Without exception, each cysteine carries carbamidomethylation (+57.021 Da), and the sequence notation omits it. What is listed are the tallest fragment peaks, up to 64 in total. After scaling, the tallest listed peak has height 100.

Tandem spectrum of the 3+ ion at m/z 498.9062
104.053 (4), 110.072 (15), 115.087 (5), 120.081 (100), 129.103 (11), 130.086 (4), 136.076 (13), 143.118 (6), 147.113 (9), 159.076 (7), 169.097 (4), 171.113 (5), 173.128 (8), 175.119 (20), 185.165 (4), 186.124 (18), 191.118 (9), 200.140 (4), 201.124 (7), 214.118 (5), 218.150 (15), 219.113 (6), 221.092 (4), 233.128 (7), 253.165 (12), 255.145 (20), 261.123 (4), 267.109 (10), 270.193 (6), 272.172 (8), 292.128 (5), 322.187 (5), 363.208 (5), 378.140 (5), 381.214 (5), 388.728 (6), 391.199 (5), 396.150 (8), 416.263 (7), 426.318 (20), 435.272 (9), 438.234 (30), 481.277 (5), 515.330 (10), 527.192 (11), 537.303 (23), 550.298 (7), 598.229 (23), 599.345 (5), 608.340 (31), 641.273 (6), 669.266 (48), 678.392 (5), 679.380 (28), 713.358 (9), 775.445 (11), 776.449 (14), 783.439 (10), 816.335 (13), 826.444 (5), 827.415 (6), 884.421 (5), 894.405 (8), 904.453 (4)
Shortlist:
1. HEEMAAFAAVGYAK, probability 99%
Chemical formula: C67H99N17O20S | Intensity explained: 63% | Backbone bonds with an ion: 12 of 13 | Organism: Frankia alni | Residues whose order the peaks leave open: H1-E2
Peaks accounted for:
104.053 4 immonium M
110.072 15 immonium H
115.087 5 ?
120.081 100 immonium F
129.103 11 y1-18
130.086 4 y1-17
136.076 13 immonium Y
143.118 6 int. AV-28
147.113 9 y1
159.076 7 ?
169.097 4 ?
171.113 5 int. AV
173.128 8 ?
175.119 20 ?
185.165 4 ?
186.124 18 ?
191.118 9 int. AF-28
200.140 4 y2-18
201.124 7 y2-17
214.118 5 ?
218.150 15 y2
219.113 6 int. AF
221.092 4 int. GY
233.128 7 ?
253.165 12 ?
255.145 20 ?
261.123 4 ?
267.109 10 b2
270.193 6 ?
272.172 8 ?
292.128 5 int. GYA
322.187 5 ?
363.208 5 ?
378.140 5 b3-18
381.214 5 y3
388.728 6 ?
391.199 5 int. AVGY
396.150 8 b3
416.263 7 ?
426.318 20 ?
435.272 9 ?
438.234 30 y4
481.277 5 ?
515.330 10 ?
527.192 11 b4
537.303 23 y5
550.298 7 ?
598.229 23 b5
599.345 5 ?
608.340 31 y6
641.273 6 a6
669.266 48 b6
678.392 5 ?
679.380 28 y7
713.358 9 ?
775.445 11 ?
776.449 14 ?
783.439 10 ?
816.335 13 b7
826.444 5 y8
827.415 6 ?
884.421 5 ?
894.405 8 ?
904.453 4 ?
Further peaks fit a co-eluting peptide: VTEAMGQPYVLQR, charge 3, m/z 497.93; its peaks: y1 175.12, y3 416.26, y4 515.33, y5 678.39, y6 775.45

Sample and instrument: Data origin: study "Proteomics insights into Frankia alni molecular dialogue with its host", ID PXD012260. Species: Frankia alni ACN14a. Experimental condition: strain: ACN14a. Protein digestion was performed with trypsin. Instrument = Q Exactive.